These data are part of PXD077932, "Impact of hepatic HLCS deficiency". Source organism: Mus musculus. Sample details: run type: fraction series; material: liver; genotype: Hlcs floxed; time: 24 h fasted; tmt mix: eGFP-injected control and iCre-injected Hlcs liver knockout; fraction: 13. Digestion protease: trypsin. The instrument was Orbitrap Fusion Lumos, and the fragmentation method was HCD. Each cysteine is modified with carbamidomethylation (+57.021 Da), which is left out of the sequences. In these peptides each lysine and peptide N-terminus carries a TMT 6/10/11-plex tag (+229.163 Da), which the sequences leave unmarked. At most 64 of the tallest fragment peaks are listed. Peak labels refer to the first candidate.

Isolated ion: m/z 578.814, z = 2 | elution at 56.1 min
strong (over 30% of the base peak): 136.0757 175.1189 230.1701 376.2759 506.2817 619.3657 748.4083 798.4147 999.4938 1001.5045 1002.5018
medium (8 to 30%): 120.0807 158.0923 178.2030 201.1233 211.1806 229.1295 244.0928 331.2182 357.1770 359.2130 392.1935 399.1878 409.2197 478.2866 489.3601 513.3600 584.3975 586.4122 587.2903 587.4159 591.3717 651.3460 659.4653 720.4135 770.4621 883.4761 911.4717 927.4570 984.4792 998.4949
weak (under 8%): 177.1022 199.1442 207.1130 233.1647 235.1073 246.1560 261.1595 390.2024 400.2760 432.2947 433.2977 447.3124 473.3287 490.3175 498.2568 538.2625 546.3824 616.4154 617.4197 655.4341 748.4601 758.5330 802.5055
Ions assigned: 120.0807 is immonium F; 136.0757 is immonium Y; 158.0923 is y1-NH3+; 175.1189 is y1+; 207.1130 is int(YA-CO); 229.1295 is y2-NH3+; 230.1701 is whole tag; 233.1647 is int(FL-CO); 235.1073 is int(YA); 246.1560 is y2+; 261.1595 is int(FL); 331.2182 is a1+; 359.2130 is b1+; 390.2024 is int(FLE); 392.1935 is y3-NH3+; 409.2197 is y3+; 478.2866 is a2+; 506.2817 is b2+; 538.2625 is y4+; 591.3717 is a3+; 619.3657 is b3+; 651.3460 is y5+; 720.4135 is a4+; 748.4083 is b4+; 798.4147 is y6+; 883.4761 is a5+; 911.4717 is b5+
What it could be:
1. EFLEYAR [high]
Modifications: only the fixed ones | Formula: C51[13C]4H82N11[15N]O15 | Calculated monoisotopic mass: 1155.6127 Da | Cleavages seen: 6 of 6 | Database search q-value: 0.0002 | From protein: Large ribosomal subunit protein mL45 (Mrpl45, Q9D0Q7) | Location: 55-61 | Taxon: Mus musculus | Stretches of unproven order: none